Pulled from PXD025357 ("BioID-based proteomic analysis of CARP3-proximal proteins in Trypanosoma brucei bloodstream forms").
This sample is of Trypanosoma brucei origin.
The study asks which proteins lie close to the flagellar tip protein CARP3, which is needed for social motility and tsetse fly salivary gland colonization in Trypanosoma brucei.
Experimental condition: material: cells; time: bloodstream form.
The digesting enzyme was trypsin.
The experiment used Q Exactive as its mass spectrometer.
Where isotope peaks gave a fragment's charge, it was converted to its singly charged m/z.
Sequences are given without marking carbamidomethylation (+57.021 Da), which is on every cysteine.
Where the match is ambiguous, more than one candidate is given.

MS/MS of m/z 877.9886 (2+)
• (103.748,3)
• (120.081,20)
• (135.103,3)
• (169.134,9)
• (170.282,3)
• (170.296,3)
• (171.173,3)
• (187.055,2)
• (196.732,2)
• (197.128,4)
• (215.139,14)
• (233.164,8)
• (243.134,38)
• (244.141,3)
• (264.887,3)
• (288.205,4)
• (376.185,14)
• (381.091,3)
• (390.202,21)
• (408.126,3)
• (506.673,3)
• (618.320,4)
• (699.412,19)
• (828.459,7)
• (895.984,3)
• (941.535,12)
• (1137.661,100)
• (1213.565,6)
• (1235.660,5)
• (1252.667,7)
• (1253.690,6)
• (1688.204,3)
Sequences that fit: {"LEFIDPVLEPVQLSR": "secure, 99%"}
Theoretical neutral mass: 1753.9614 Da | Neutral mass: 1753.963 Da | Order not shown by the fragments: L1-E2, I4-D5, P6-V7, P10-V11, Q12-R15
Annotated peaks:
• (103.748,3) "n/a"
• (120.081,20) "immonium F"
• (135.103,3) "n/a"
• (169.134,9) "int PV-CO"
• (170.282,3) "n/a"
• (170.296,3) "n/a"
• (171.173,3) "n/a"
• (187.055,2) "n/a"
• (196.732,2) "n/a"
• (197.128,4) "int PV"
• (215.139,14) "a_2"
• (233.164,8) "n/a"
• (243.134,38) "b_2"
• (244.141,3) "y_2-H2O"
• (264.887,3) "n/a"
• (288.205,4) "n/a"
• (376.185,14) "int FID"
• (381.091,3) "n/a"
• (390.202,21) "b_3"
• (408.126,3) "n/a"
• (506.673,3) "n/a"
• (618.320,4) "b_5"
• (699.412,19) "y_6"
• (828.459,7) "y_7"
• (895.984,3) "n/a"
• (941.535,12) "y_8"
• (1137.661,100) "y_10"
• (1213.565,6) "n/a"
• (1235.660,5) "y_11-NH3"
• (1252.667,7) "b_11"
• (1253.690,6) "n/a"
• (1688.204,3) "n/a"